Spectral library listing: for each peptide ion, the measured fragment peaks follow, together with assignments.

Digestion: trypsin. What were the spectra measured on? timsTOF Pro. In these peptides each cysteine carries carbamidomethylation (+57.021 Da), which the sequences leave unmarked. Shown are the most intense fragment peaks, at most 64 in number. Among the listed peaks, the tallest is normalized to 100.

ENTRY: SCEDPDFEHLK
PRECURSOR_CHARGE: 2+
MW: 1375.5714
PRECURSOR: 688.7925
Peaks
245.079;2
248.069;2 <b2>
258.104;2
262.092;1
268.087;2
272.068;3
286.101;5
324.166;1
361.153;1
378.192;2
380.192;3 <internal EHL>
387.093;4 <internal CED-H2O>
396.163;1
397.253;7 <y3>
405.104;7 <internal CED>
428.199;1
439.143;2
457.104;2
474.124;2 <b4-H2O>
489.197;6 <internal PDFE>
492.138;10 <b4>
494.138;4
526.293;7 <y4>
527.269;1
550.213;2
557.198;1
560.202;2
582.261;1
598.261;9
626.254;12 <internal PDFEH>
632.310;3
637.272;2
641.308;2
645.279;4 <y10²⁺>
662.766;2
673.366;19 <y5>
704.218;2 <b6>
711.340;7
739.336;20 <internal PDFEHL>
741.277;4
757.345;2
758.347;2
770.383;2 <y6-H2O>
788.392;10 <y6>
854.363;4
868.366;4
868.429;2
870.317;3
871.331;3
885.443;100 <y7>
885.453;13
955.426;2
982.307;2
983.415;3
1000.470;37 <y8>
1001.511;2
1002.346;1
1089.399;2
1113.507;1
1117.384;4 <b9>
1129.510;31 <y9>
1131.572;1
1358.561;4
1376.571;21 <precursor>
Match confidence: very high, 99%

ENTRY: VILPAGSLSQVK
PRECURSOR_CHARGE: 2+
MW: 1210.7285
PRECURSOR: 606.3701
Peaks
211.141;1 <internal LP>
246.180;1 <y2>
313.150;2 <internal PAGS>
327.241;1
337.150;1
357.211;2 <y3-NH3>
398.239;4
408.222;7
416.214;1 <internal SLSQ>
426.231;5 <internal PAGSL>
428.246;1 <internal LSQV>
461.268;5 <y4>
463.218;1
473.237;3
492.214;2
495.253;1
497.270;2
500.291;1 <y10²⁺>
500.795;2
513.263;4 <internal PAGSLS>
513.288;2
515.274;4
527.277;1
530.287;5
536.242;1
544.268;1
554.288;1
572.301;2
574.351;4 <y5>
589.277;2
597.276;2
614.325;1
623.312;6
625.323;1
633.231;3
641.324;14
643.376;1 <y6-H2O>
645.361;1
651.347;2
661.385;6 <y6>
680.196;1
700.396;1 <y7-H2O>
712.397;2
718.315;3
718.405;26 <y7>
723.381;1
737.389;1
740.394;14
746.315;3
754.409;1
758.411;2
771.427;3 <y8-H2O>
772.414;2 <y8-NH3>
782.624;1
789.443;34 <y8>
789.479;1
799.422;1
853.482;1
868.485;7 <y9-H2O>
869.466;2 <y9-NH3>
886.495;100 <y9>
981.578;2
999.578;16 <y10>
1211.544;19
Match confidence: very high, 99%

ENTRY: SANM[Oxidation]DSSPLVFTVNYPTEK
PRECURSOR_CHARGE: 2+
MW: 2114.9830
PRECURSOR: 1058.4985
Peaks
392.142;1
420.153;3 <b4>
474.256;10 <y4>
535.179;4 <b5>
559.204;1
575.247;1
586.194;1
608.218;4
622.212;2 <b6>
627.229;1
637.317;3 <y5>
660.353;3
667.330;1
673.207;5
691.232;2 <b7-H2O>
693.309;2
703.292;2
709.240;5 <b7>
721.303;10
751.360;9 <y6>
767.366;2
806.386;1
816.381;2
834.381;12
850.431;3 <y7>
860.391;2
897.425;2
901.360;1 <b9-H2O>
919.382;4 <b9>
951.473;4 <y8>
951.903;1
953.491;3
971.436;1
973.484;11
973.527;1
979.466;3 <y17²⁺>
1000.436;2 <b10-H2O>
1018.447;10 <b10>
1041.499;1
1051.029;3
1098.539;11 <y9>
1146.411;4
1165.511;2 <b11>
1285.509;7
1365.635;1 <b13>
1398.589;2
1407.750;7 <y12>
1493.768;3
1512.651;1
1581.805;1 <y14>
1640.737;2
1721.795;1 <b16-H2O>
1933.880;2
1957.921;6 <y17>
2051.973;4
2070.891;2
2096.963;7
2097.891;2
2100.899;4
2114.782;2
2114.877;10
2115.982;100 <precursor>
2117.073;7
2118.897;41
Match confidence: very high, 99%